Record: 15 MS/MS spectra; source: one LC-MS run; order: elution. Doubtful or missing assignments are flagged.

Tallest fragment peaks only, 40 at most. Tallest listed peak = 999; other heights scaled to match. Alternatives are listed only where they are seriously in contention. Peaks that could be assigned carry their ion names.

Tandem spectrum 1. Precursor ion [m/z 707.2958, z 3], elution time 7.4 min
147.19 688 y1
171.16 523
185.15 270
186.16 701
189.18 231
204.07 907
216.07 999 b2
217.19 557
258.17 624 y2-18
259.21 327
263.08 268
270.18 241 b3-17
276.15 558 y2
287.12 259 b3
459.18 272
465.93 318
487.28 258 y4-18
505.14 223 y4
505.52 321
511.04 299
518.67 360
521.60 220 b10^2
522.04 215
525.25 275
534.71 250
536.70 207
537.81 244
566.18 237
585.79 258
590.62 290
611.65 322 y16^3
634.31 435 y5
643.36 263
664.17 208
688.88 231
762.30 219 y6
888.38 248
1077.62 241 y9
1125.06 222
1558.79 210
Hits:
#1 TNASAEDTHDDTVQENDEK with an M+1 precursor 0.99
Molecular formula: C82H127N25O41; Explained intensity: 38%

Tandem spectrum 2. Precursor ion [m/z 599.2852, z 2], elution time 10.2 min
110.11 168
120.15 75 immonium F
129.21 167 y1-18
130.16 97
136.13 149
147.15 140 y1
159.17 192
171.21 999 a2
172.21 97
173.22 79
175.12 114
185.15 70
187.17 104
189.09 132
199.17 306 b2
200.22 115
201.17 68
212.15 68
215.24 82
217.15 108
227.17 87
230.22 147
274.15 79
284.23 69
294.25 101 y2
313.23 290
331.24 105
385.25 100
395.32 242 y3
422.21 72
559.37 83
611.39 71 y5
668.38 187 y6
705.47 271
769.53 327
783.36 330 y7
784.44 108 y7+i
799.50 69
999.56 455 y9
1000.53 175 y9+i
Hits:
#1 VVSEDGSETFK 0.99
Molecular formula: C51H80N12O21; Precursor error: -0.2 ppm; Explained intensity: 50%; Specificity: one end was not made by the enzyme

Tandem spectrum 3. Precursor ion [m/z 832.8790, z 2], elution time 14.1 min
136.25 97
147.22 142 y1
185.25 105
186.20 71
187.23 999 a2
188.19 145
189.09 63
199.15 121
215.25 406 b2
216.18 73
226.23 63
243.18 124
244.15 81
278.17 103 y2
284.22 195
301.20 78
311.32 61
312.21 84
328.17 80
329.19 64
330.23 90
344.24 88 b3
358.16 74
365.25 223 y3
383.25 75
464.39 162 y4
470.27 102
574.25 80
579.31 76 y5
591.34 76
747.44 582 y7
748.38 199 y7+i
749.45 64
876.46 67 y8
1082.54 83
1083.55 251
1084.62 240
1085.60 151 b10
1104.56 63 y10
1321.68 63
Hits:
#1 TLESENNEPADVSMK with an M+1 precursor 0.99
Molecular formula: C67H110N18O29S; Explained intensity: 55%

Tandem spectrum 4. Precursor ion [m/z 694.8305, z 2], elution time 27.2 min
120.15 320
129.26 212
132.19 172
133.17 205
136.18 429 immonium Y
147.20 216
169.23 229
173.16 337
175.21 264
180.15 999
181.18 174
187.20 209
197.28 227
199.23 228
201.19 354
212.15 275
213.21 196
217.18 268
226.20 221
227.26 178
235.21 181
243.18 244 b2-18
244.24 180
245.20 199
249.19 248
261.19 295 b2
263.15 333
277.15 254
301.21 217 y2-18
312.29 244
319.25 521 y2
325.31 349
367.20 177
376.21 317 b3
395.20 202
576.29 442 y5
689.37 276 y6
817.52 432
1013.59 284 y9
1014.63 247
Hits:
#1 IM[+15.9949]DPNIIGAEHY 0.80

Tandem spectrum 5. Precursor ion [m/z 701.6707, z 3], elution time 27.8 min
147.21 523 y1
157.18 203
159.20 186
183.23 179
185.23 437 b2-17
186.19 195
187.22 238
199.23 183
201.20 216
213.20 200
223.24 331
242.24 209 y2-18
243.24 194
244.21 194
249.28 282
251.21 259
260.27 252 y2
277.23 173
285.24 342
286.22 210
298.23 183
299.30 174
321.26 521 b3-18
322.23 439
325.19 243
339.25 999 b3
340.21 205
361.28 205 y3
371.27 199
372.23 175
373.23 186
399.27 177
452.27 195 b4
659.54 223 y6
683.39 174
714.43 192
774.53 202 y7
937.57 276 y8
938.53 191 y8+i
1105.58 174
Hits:
#1 SNHIGNEEFHYDIGQTIK with an M+1 precursor 0.90
Molecular formula: C92H136N26O31; Explained intensity: 41%

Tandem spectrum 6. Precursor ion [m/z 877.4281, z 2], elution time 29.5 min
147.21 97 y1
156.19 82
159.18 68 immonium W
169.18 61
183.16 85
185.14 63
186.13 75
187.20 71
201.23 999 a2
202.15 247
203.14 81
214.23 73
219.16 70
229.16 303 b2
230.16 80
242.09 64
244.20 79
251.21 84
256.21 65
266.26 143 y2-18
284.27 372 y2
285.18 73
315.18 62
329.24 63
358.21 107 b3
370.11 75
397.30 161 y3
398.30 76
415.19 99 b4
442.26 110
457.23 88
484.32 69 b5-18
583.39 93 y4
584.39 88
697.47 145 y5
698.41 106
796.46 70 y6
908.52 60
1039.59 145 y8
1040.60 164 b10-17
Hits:
#1 DIEGSNVDQVNWLHK 0.99
Molecular formula: C76H116N22O26; Precursor error: -0.8 ppm; Explained intensity: 59%; Specificity: one end was not made by the enzyme

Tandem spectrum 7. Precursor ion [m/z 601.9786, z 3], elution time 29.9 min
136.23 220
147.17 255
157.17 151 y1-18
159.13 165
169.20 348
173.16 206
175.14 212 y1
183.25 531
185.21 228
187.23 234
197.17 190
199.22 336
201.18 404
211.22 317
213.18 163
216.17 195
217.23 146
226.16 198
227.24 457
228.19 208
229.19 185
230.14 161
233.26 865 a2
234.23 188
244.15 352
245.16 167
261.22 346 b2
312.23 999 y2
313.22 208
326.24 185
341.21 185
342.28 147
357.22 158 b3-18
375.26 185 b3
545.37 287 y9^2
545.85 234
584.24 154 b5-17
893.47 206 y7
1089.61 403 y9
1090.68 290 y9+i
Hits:
#1 FLNEPLPVESHLDHR with an M+1 precursor 0.85
Molecular formula: C81H123N23O24; Explained intensity: 38%

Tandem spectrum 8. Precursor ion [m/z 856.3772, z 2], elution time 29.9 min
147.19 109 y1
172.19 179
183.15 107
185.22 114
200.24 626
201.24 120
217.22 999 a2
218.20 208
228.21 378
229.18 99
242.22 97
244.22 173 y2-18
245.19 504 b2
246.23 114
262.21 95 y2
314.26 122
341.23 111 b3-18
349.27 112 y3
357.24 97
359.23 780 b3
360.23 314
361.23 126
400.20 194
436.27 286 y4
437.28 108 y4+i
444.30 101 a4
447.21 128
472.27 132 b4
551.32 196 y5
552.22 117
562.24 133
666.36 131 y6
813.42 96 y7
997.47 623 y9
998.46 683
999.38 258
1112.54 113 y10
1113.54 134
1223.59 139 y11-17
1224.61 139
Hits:
#1 MLNIQDPSFDDSSDK 0.99
Molecular formula: C71H110N18O29S; Precursor error: -0.5 ppm; Explained intensity: 52%; Specificity: one end was not made by the enzyme

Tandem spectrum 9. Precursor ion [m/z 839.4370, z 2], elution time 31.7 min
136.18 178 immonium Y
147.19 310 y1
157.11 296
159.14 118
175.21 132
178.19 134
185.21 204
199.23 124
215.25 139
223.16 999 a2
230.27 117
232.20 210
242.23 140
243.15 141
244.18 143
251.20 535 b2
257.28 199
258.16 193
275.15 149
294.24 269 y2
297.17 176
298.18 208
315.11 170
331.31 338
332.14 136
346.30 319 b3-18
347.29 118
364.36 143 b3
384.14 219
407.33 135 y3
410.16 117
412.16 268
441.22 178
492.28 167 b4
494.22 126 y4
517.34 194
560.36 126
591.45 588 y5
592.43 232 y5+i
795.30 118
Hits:
#1 HILQTYTGGDPSLFK with an M+1 precursor 0.99
Molecular formula: C77H117N19O23; Explained intensity: 45%

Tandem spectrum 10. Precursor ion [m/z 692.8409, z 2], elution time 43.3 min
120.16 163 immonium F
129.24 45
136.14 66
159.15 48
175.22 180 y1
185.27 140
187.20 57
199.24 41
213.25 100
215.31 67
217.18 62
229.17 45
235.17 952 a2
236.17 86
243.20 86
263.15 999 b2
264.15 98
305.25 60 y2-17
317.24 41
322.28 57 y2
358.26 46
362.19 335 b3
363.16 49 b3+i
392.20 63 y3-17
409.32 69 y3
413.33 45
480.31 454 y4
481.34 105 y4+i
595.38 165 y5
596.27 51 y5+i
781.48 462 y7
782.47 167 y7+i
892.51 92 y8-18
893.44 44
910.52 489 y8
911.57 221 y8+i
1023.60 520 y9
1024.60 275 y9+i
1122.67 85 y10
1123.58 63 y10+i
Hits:
#1 DFVLESVDASFR 0.99
Molecular formula: C62H93N15O21; Precursor error: +0.1 ppm; Explained intensity: 84%; Specificity: one end was not made by the enzyme

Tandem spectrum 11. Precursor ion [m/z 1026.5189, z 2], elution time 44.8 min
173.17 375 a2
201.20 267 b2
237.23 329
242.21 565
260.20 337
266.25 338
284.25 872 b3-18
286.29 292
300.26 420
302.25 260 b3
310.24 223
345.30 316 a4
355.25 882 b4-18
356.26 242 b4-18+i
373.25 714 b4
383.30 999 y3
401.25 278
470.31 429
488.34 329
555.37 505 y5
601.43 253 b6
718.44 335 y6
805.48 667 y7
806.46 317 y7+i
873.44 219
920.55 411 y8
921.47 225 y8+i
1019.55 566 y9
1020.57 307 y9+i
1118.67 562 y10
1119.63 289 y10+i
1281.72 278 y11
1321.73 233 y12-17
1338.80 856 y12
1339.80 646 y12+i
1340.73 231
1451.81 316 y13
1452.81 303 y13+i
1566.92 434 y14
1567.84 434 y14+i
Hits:
#1 ISTAIDLGYVVDSYGN[+0.9840]HVK 0.98
Molecular formula: C92H142N22O31; Precursor error: +1.0 ppm; Explained intensity: 76%

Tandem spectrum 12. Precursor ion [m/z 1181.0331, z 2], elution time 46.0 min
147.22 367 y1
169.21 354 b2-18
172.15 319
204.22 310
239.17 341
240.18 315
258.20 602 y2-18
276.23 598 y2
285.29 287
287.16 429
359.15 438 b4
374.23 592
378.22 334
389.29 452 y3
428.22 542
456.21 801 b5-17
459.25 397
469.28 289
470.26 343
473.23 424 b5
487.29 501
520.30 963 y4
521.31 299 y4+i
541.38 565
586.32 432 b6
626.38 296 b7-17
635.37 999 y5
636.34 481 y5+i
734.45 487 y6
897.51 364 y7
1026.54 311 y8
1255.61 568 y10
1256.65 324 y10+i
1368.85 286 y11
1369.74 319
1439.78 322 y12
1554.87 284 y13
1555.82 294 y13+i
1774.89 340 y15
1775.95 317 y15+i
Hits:
#1 VSDGNLGYDALNDEYVDMIEK with an M+1 precursor 0.99
Molecular formula: C101H154N24O39S; Explained intensity: 66%

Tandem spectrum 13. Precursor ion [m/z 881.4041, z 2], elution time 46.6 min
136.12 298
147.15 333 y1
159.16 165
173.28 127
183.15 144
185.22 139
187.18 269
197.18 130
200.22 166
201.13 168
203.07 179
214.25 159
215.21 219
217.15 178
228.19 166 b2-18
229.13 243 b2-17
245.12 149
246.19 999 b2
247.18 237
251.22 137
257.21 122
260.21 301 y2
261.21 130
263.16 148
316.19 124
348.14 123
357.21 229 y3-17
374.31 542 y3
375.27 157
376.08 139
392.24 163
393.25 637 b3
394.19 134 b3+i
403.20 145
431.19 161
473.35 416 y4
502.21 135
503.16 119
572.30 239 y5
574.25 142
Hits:
#1 MNFMQM[+15.9949]DEFVVNLK 0.95
#2 MNFM[+15.9949]QMDEFVVNLK 0.05
Molecular formula: C77H120N18O23S3; Precursor error: +0.0 ppm; Explained intensity: 48%; Specificity: one end was not made by the enzyme

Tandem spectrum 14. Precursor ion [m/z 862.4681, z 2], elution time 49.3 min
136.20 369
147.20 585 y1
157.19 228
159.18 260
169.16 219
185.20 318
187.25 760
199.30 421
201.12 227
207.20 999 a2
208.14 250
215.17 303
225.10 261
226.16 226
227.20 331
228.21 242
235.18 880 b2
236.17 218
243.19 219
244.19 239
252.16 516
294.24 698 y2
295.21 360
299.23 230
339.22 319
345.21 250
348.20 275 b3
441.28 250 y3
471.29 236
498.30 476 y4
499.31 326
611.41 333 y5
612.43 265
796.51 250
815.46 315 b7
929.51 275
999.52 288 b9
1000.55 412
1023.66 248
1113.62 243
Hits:
#1 SFIESHNIAIIGFFK with an M+1 precursor 0.95
Molecular formula: C83H123N19O21; Explained intensity: 36%

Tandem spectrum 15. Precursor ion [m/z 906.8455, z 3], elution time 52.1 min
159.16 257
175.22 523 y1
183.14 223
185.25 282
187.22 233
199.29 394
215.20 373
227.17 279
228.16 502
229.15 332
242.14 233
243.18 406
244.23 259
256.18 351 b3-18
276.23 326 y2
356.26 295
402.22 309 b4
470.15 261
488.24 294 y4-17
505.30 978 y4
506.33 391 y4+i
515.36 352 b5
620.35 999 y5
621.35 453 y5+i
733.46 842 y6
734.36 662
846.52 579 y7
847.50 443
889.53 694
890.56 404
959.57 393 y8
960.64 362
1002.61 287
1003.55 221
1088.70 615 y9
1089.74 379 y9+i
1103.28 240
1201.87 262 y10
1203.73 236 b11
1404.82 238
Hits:
#1 SSVQLPRPPQLAELLELLLDTQTR with an M+1 precursor 0.99
Molecular formula: C120H205N33O38; Explained intensity: 51%

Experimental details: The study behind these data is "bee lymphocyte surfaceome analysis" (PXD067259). In terms of species, the sample is from Apis mellifera. The study maps the cell surface proteome (surfaceome) of honey bee hemocytes to catalogue proteins that mediate immune cell interactions. Hemocytes were shaved with trypsin to release surface peptides, which were analysed by shotgun proteomics alongside transcriptomics. The digest was prepared with trypsin. The spectra come from Orbitrap Exploris 240, and fragmentation was by HCD. Fragment tolerance: 0.5 m/z.